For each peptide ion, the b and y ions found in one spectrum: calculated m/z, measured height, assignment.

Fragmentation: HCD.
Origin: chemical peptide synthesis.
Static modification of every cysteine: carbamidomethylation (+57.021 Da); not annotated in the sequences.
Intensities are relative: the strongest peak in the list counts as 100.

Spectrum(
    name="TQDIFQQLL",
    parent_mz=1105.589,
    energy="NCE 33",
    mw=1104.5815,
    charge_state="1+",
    mass_to_charge=np.array([132.102, 230.114, 245.186, 345.140, 373.245, 458.225, 501.303, 605.293, 733.352, 861.410, 974.494]),
    h=np.array([4, 30, 5, 100, 4, 33, 1, 12, 7, 6, 2]),
    label=["y1+", "b2+", "y2+", "b3+", "y3+", "b4+", "y4+", "b5+", "b6+", "b7+", "b8+"]
)

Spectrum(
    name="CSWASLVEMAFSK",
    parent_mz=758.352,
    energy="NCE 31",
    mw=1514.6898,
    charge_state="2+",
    mass_to_charge=np.array([147.113, 234.145, 248.070, 381.213, 434.149, 452.250, 505.186, 583.291, 712.333, 811.402, 924.486, 1011.518, 1082.555, 1268.634]),
    h=np.array([27, 16, 58, 18, 44, 19, 8, 23, 32, 54, 34, 100, 73, 51]),
    label=["y1+", "y2+", "b2+", "y3+", "b3+", "y4+", "b4+", "y5+", "y6+", "y7+", "y8+", "y9+", "y10+", "y11+"]
)

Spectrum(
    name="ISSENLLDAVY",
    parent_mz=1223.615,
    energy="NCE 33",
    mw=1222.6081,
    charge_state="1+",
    mass_to_charge=np.array([201.123, 281.150, 417.198, 531.241, 580.298, 644.325, 757.409, 872.436, 943.473, 1042.542]),
    h=np.array([6, 3, 6, 100, 5, 92, 16, 18, 23, 4]),
    label=["b2+", "y2+", "b4+", "b5+", "y5+", "b6+", "b7+", "b8+", "b9+", "b10+"]
)

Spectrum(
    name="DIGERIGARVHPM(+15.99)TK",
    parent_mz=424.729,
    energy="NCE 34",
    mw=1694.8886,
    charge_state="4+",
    mass_to_charge=np.array([147.113, 229.118, 246.628, 248.160, 286.140, 286.145, 342.687, 364.692, 395.196, 427.912, 470.926, 478.261, 484.767, 489.933, 492.249, 506.771, 527.628, 534.301, 563.313, 602.831]),
    h=np.array([11, 5, 6, 9, 1, 1, 1, 1, 1, 3, 2, 4, 1, 100, 8, 2, 3, 1, 2, 2]),
    label=["y1+", "b2+", "y4++", "y2+", "b3+", "b5++", "b6++", "y6++", "y3+", "y11+++", "y12+++", "y8++", "b9++", "y13+++", "y4+", "y9++", "y14+++", "b10++", "y10++", "b11++"]
)

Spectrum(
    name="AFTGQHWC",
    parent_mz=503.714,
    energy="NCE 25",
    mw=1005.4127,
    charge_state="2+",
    mass_to_charge=np.array([179.048, 219.113, 320.160, 344.137, 365.128, 394.661, 414.693, 468.195, 502.187, 630.245, 642.299, 687.267, 788.314, 828.379, 935.383]),
    h=np.array([19, 41, 9, 1, 9, 27, 1, 11, 14, 4, 3, 35, 100, 4, 3]),
    label=["y1+", "b2+", "b3+", "y5++", "y2+", "y6++", "b7++", "y7++", "y3+", "y4+", "b6+", "y5+", "y6+", "b7+", "y7+"]
)

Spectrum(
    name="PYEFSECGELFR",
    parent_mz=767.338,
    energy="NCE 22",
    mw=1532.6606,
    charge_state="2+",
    mass_to_charge=np.array([175.119, 261.123, 322.187, 390.166, 435.271, 537.234, 564.314, 572.758, 621.336, 624.266, 637.280, 718.811, 753.309, 781.366, 910.409, 913.340, 997.441, 1099.404, 1144.509, 1212.488, 1273.552, 1359.556, 1436.615]),
    h=np.array([13, 68, 15, 80, 14, 38, 5, 2, 22, 13, 5, 14, 12, 41, 34, 9, 81, 11, 86, 8, 100, 7, 23]),
    label=["y1+", "b2+", "y2+", "b3+", "y3+", "b4+", "y4+", "y9++", "y5+", "b5+", "y10++", "y11++", "b6+", "y6+", "y7+", "b7+", "y8+", "b9+", "y9+", "b10+", "y10+", "b11+", "y11+"]
)

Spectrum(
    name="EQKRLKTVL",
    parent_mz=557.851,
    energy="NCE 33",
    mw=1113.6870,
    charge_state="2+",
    mass_to_charge=np.array([132.102, 231.170, 392.245, 442.769, 492.303, 493.329, 542.305, 783.484, 857.593]),
    h=np.array([11, 26, 19, 32, 100, 24, 13, 65, 21]),
    label=["y1+", "y2+", "b6++", "b7++", "b8++", "y8++", "b4+", "b6+", "y7+"]
)

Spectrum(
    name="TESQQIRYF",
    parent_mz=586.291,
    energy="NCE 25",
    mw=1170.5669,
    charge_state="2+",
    mass_to_charge=np.array([166.086, 231.098, 318.130, 329.150, 422.220, 427.730, 446.188, 471.246, 485.251, 503.751, 535.767, 574.247, 598.335, 687.331, 726.393, 843.432, 854.452, 941.484, 1006.495, 1070.526]),
    h=np.array([5, 50, 7, 12, 5, 1, 2, 10, 33, 4, 2, 8, 23, 4, 32, 15, 15, 100, 4, 3]),
    label=["y1+", "b2+", "b3+", "y2+", "b7++", "y6++", "b4+", "y7++", "y3+", "b8++", "y8++", "b5+", "y4+", "b6+", "y5+", "b7+", "y6+", "y7+", "b8+", "y8+"]
)

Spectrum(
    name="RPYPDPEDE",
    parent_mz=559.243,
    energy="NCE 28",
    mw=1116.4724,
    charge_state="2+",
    mass_to_charge=np.array([148.060, 254.161, 263.087, 315.156, 363.682, 392.130, 417.224, 428.203, 485.717, 489.183, 514.277, 604.210, 629.304, 701.262, 726.357, 855.400, 864.326, 970.427]),
    h=np.array([29, 33, 55, 2, 6, 1, 20, 2, 4, 22, 2, 2, 100, 5, 9, 58, 6, 27]),
    label=["y1+", "b2+", "y2+", "b5++", "b6++", "y3+", "b3+", "b7++", "b8++", "y4+", "b4+", "y5+", "b5+", "y6+", "b6+", "b7+", "y7+", "b8+"]
)

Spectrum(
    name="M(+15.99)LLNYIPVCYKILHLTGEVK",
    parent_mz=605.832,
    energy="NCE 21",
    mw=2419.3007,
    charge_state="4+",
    mass_to_charge=np.array([147.113, 246.181, 261.127, 374.211, 487.603, 488.254, 533.293, 552.976, 590.671, 592.318, 645.025, 646.377, 650.885, 651.317, 683.040, 720.734, 725.716, 730.900, 758.429, 764.401, 780.434, 783.436, 828.961, 885.503, 967.034, 1024.056]),
    h=np.array([2, 8, 17, 11, 1, 5, 3, 44, 10, 6, 5, 2, 2, 41, 17, 25, 7, 9, 3, 6, 4, 1, 100, 3, 3, 1]),
    label=["y1+", "y2+", "b2+", "b3+", "y12+++", "b4+", "y5+", "y14+++", "y15+++", "b14+++", "y16+++", "y6+", "y11++", "b5+", "y17+++", "y18+++", "b18+++", "y12++", "y19+++", "b6+", "y13++", "y7+", "y14++", "y15++", "y16++", "y17++"]
)

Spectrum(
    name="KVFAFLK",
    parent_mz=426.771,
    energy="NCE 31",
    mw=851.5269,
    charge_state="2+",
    mass_to_charge=np.array([147.113, 228.171, 260.197, 313.189, 375.239, 407.265, 446.276, 478.302, 593.345, 625.371, 706.429, 724.439]),
    h=np.array([47, 7, 34, 1, 4, 27, 6, 22, 13, 100, 5, 68]),
    label=["y1+", "b2+", "y2+", "y5++", "b3+", "y3+", "b4+", "y4+", "b5+", "y5+", "b6+", "y6+"]
)

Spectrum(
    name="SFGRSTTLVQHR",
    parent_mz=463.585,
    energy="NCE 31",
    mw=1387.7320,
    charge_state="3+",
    mass_to_charge=np.array([156.593, 175.119, 220.622, 235.108, 270.156, 312.178, 326.698, 369.182, 377.222, 440.236, 448.230, 475.259, 535.262, 539.305, 577.823, 636.310, 651.357, 652.389, 737.358, 753.437, 850.442, 949.510, 1077.569]),
    h=np.array([1, 26, 2, 7, 16, 25, 7, 4, 1, 91, 2, 2, 2, 86, 100, 10, 24, 29, 44, 7, 48, 8, 1]),
    label=["y2++", "y1+", "y3++", "b2+", "y4++", "y2+", "y5++", "b7++", "y6++", "y3+", "b4+", "b9++", "b5+", "y4+", "y10++", "b6+", "y11++", "y5+", "b7+", "y6+", "b8+", "b9+", "b10+"]
)

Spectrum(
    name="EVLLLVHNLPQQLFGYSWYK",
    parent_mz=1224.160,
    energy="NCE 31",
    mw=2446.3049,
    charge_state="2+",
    mass_to_charge=np.array([147.113, 229.118, 310.176, 342.202, 455.286, 496.255, 568.370, 583.287, 667.439, 692.901, 746.351, 749.443, 803.372, 890.944, 918.541, 940.478, 950.441, 997.020, 1031.625, 1053.562, 1063.525, 1128.678, 1159.638, 1191.583, 1256.736, 1319.642, 1384.795, 1416.695, 1497.879, 1529.779, 1643.822, 1701.969, 1780.881, 1865.032, 1879.949, 1993.033]),
    h=np.array([8, 36, 42, 71, 69, 26, 46, 46, 20, 7, 13, 12, 40, 28, 45, 12, 32, 7, 78, 4, 15, 3, 3, 11, 7, 4, 9, 100, 11, 24, 30, 4, 37, 7, 13, 4]),
    label=["y1+", "b2+", "y2+", "b3+", "b4+", "y3+", "b5+", "y4+", "b6+", "b12++", "y5+", "b13++", "y6+", "y14++", "b8+", "y15++", "y7+", "y16++", "b9+", "y17++", "y8+", "b10+", "y19++", "y9+", "b11+", "y10+", "b12+", "y11+", "b13+", "y12+", "y13+", "b15+", "y14+", "b16+", "y15+", "y16+"]
)